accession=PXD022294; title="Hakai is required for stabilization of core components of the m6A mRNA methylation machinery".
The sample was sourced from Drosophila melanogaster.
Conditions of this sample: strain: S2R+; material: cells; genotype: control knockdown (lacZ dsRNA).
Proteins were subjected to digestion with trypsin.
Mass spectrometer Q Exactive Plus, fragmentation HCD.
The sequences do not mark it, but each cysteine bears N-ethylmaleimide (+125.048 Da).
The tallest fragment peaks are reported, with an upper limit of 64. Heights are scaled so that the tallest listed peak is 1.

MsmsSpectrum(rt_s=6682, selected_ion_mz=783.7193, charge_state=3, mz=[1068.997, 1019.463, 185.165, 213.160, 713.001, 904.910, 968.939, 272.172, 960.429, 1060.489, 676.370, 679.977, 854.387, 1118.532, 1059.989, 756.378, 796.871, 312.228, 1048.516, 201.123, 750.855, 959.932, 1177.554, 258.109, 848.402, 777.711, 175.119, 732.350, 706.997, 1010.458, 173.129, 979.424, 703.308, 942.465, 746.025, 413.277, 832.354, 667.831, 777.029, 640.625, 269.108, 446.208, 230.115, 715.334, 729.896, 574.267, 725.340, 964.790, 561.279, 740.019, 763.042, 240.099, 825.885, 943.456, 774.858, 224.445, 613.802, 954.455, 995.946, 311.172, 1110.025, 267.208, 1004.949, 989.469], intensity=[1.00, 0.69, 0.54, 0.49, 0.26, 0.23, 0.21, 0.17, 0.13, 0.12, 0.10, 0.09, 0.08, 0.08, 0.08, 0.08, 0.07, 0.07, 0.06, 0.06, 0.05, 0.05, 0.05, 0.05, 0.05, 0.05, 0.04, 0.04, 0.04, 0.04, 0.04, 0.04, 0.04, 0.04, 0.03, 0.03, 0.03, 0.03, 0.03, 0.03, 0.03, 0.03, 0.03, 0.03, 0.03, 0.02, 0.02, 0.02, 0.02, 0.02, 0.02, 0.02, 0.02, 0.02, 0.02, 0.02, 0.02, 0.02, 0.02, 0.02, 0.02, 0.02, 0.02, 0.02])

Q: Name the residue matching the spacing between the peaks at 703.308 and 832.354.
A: The distance between the peaks is 129.046, which fits the residue mass of glutamate (E), 129.043.

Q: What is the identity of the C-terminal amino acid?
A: K, that is, lysine.

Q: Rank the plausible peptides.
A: LVVTQTDEERKAFEEQCAK
Confidence: firm

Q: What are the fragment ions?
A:
mz,ion
1068.997,y17^2
1019.463,y16^2
185.165,a2
213.160,b2
713.001,y17^3
904.910,y14^2
968.939,y15^2
960.429,y15-NH3^2
1060.489,y17-NH3^2
679.977,y16^3
854.387,y13^2
1118.532,y18^2
1059.989,y17-H2O^2
796.871,y12^2
312.228,b3
201.123,y2-NH3
959.932,y15-H2O^2
258.109,internal EQ
777.711,prec-H2O^3
732.350,y11^2
1010.458,y16-H2O^2
979.424,y7
703.308,y5
746.025,y18^3
413.277,b4
832.354,y6
667.831,y10^2
446.208,y3
230.115,internal TQ
574.267,y4
240.099,internal EQ-H2O
1110.025,y18-NH3^2